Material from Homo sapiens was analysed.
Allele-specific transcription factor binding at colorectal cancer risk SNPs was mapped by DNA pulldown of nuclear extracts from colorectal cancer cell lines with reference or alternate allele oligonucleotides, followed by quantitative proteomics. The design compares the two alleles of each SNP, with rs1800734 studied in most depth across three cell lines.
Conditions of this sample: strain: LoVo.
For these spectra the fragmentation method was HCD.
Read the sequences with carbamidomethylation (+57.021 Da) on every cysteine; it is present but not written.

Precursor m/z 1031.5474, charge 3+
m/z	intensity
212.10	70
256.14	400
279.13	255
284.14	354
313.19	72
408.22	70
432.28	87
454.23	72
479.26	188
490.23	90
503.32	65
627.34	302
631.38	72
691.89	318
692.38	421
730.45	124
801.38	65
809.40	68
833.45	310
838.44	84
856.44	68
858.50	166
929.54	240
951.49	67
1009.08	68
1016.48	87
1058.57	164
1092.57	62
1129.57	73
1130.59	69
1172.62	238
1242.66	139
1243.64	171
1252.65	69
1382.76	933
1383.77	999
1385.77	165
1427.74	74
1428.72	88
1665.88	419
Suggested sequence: ALQSNITQCLLGQPWPLNEAQVQASVVK
Certainty: confident
Modified residues: only the fixed ones
Elemental formula: C136H222N38O42S
Calculated monoisotopic mass: 3091.6125 Da
Matched intensity: 80%
Backbone bonds with an ion: 16 of 27
Protein match: Treacle protein (TCOF1, Q13428)
Location: 1290-1317
Species: Homo sapiens
Measured neutral mass: 3091.620 Da
Order taken from the database: A1-Q3, S4-I6, T7-Q8, G12-Q13, P14-W15, P16-L17, S25-K28
Peak annotations: 1383.77 -> y13 isotope | 1382.76 -> y13 | 692.38 -> y13++ isotope | 1665.88 -> y15 | 256.14 -> int PW-CO | 284.14 -> int PW | 691.89 -> y13++ | 833.45 -> y15++ | 627.34 -> b6 | 929.54 -> y9 | 1172.62 -> y11 | 858.50 -> y8 | 1058.57 -> y10 | 1242.66 -> b11 | 730.45 -> y7 | 432.28 -> y4 | 1016.48 -> b9 | 838.44 -> b8-H2O | 1427.74 -> b13 | 1129.57 -> b10 | 631.38 -> y6 | 454.23 -> int PLNE | 313.19 -> b3 | 856.44 -> b8 | 503.32 -> y5